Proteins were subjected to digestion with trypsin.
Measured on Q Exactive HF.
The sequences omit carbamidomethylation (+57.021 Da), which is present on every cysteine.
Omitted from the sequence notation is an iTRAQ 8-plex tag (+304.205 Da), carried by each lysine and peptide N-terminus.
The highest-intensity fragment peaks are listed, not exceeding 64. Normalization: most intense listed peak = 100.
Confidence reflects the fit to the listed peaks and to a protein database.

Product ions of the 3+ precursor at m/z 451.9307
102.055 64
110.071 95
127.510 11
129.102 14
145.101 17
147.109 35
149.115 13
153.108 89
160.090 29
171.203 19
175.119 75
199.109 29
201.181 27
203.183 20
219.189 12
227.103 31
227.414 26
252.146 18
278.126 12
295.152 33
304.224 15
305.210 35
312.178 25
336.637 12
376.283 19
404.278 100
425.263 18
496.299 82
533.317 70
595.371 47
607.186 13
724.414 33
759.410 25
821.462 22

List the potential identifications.
VEPEVAIHR, probability 0.99

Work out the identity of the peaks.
[(102.055, "E immonium"), (110.071, "H immonium"), (175.119, "y1"), (199.109, "int EP-CO"), (227.103, "int EP"), (295.152, "y2-NH3"), (312.178, "y2"), (376.283, "a1"), (404.278, "b1"), (425.263, "y3"), (496.299, "y4"), (533.317, "b2"), (595.371, "y5"), (724.414, "y6"), (759.410, "b4"), (821.462, "y7")]

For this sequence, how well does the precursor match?
Taking 451.9312 as the calculated m/z, the error equals -1.2 ppm.

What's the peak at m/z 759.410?
The identity of the m/z 759.410 peak is b4: the first 4 residues (VEPE), charge 1+.

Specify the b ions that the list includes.
b1, b2 and b4.